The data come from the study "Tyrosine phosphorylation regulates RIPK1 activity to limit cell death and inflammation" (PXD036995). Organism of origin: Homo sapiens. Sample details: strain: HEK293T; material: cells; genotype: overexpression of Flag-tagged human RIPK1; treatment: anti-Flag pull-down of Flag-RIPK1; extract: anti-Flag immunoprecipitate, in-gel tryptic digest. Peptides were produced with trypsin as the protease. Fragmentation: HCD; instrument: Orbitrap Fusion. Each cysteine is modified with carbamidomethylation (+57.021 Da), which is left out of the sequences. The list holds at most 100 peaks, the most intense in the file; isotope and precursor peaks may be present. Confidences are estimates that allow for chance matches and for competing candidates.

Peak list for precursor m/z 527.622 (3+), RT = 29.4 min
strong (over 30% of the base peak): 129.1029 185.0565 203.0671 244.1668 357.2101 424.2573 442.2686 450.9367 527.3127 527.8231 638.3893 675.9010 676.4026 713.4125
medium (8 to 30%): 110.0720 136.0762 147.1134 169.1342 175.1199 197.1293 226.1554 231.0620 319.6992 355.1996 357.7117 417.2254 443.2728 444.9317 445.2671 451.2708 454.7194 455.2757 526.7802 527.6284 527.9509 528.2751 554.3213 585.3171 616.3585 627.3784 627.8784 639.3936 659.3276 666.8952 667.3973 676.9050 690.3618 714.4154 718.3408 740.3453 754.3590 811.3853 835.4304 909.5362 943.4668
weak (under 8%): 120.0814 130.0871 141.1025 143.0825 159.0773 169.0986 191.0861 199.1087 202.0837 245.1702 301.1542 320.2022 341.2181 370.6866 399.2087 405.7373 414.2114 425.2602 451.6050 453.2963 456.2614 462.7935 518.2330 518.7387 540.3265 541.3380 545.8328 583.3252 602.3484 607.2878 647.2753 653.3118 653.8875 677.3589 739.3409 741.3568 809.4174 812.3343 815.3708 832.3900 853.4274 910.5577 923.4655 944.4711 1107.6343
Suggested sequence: DDPYRPAKPVPTPK
Chance of being right: 99%
Calculated monoisotopic mass: 1579.8358 Da
Backbone bonds with an ion: 9 of 13
Residues the ladder does not order: Y4-R5, P6-A7, P11-T12
Peak annotations: 147.1134 (y1); 244.1668 (y2); 442.2686 (y4); 541.3380 (y5); 638.3893 (y6); 319.6992 (y6^2); 627.3784 (y11^2); 675.9010 (y12^2); 450.9367 (y12^3); 231.0620 (b2); 647.2753 (b5); 815.3708 (b7); 943.4668 (b8); 129.1029 (y1-H2O); 130.0871 (y1-NH3); 226.1554 (y2-H2O); 424.2573 (y4-H2O); 666.8952 (y12-H2O^2); 203.0671 (a2); 417.2254 (int. PYR); 453.2963 (int. RPAK); 585.3171 (int. PYRPA); 713.4125 (int. PYRPAK); 136.0762 (imm. Y); 245.1702 (y2 13C); 320.2022 (y6^2 13C); 425.2602 (y4-H2O 13C); 443.2728 (y4 13C); 451.2708 (y12^3 13C); 451.6050 (y12^3 13C2); 627.8784 (y11^2 13C); 639.3936 (y6 13C); 667.3973 (y12-H2O^2 13C); 676.4026 (y12^2 13C); 676.9050 (y12^2 13C2); 714.4154 (int. PYRPAK 13C); 944.4711 (b8 13C)